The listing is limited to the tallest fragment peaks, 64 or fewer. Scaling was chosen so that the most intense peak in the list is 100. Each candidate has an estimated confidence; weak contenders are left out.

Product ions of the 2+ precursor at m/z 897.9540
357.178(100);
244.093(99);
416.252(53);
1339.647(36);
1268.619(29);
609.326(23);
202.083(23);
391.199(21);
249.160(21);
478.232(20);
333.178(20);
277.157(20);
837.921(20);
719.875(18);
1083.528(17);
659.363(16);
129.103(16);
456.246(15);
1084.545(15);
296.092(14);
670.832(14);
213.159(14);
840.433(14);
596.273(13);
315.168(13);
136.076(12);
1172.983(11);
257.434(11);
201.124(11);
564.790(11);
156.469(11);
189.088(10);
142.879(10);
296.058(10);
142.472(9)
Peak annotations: 416.25 [y4+]; 659.36 [y7+ +GSV]; 1083.53 [y11+]; 1268.62 [y13+ +GQ]; 1339.65 [y14+ +A]; 719.88 [y15++ +V]; 840.43 [y17++ +QL]; 244.09 [b2+ +DQ]; 357.18 [b3+ +L]; 456.25 [b4+ +V]; 129.10 [y1-H2O+]; 201.12 [y2-NH3+]; 213.16 [internal LV]
Possible peptides:
* DQLVAGQAESHGSVPTAK: 90%
PTMs: none
Formula: C75H123N23O28
Intensity explained: 57%
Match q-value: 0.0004
Residues the ladder does not order: G6-Q7, A8-H11, G12-V14, P15-K18

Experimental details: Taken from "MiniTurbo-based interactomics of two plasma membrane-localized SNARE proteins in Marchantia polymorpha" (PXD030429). The specimen is from Marchantia polymorpha. Peptides were generated by digestion with trypsin. The mass spectrometer used was Q Exactive, with HCD as the fragmentation method.